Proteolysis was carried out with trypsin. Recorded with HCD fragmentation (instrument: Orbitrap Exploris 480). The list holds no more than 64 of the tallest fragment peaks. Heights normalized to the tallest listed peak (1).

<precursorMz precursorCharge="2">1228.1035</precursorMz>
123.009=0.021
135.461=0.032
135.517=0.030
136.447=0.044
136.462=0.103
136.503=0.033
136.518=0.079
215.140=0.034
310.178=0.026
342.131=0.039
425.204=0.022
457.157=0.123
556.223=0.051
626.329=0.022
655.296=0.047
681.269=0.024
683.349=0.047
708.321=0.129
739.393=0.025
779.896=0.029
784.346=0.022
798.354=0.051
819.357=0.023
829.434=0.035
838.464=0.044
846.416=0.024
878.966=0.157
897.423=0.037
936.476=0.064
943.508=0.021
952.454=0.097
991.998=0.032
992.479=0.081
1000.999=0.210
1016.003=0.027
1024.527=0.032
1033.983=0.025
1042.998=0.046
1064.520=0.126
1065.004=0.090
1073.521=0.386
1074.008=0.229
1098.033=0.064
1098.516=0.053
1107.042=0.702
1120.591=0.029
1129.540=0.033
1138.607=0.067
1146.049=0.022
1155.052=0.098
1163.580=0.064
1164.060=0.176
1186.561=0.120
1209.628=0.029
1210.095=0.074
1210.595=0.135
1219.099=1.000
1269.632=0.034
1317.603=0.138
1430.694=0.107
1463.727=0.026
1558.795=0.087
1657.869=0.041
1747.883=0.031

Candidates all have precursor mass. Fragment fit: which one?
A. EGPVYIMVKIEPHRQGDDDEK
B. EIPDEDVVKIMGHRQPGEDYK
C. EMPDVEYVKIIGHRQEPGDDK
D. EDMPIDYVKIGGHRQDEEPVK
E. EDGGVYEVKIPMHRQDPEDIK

Answer: B

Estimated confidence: confident, 99%
Matched peaks:
| m/z | ion |
|---|---|
| 215.140 | a2 |
| 310.178 | y2 |
| 342.131 | internal PDE |
| 425.204 | y3 |
| 457.157 | internal PDED |
| 556.223 | internal PDEDV |
| 655.296 | internal PDEDVV |
| 681.269 | b6-H2O |
| 708.321 | y6 |
| 779.896 | y13 2+ |
| 798.354 | b7 |
| 819.357 | y7-NH3 |
| 829.434 | y14 2+ |
| 878.966 | y15 2+ |
| 897.423 | b8 |
| 936.476 | y16 2+ |
| 991.998 | y17-H2O 2+ |
| 992.479 | y8 |
| 1000.999 | y17 2+ |
| 1016.003 | b18 2+ |
| 1064.520 | b19-H2O 2+ |
| 1065.004 | b19-NH3 2+ |
| 1073.521 | b19 2+ |
| 1098.033 | y19-H2O 2+ |
| 1098.516 | y19-NH3 2+ |
| 1107.042 | y19 2+ |
| 1120.591 | b10-H2O |
| 1129.540 | y9 |
| 1138.607 | b10 |
| 1146.049 | b20-H2O 2+ |
| 1155.052 | b20 2+ |
| 1163.580 | y20 2+ |
| 1186.561 | y10 |
| 1219.099 | prec-H2O 2+ |
| 1269.632 | b11 |
| 1317.603 | y11 |
| 1430.694 | y12 |
| 1463.727 | b13 |
| 1558.795 | y13 |
| 1657.869 | y14 |
| 1747.883 | b15 |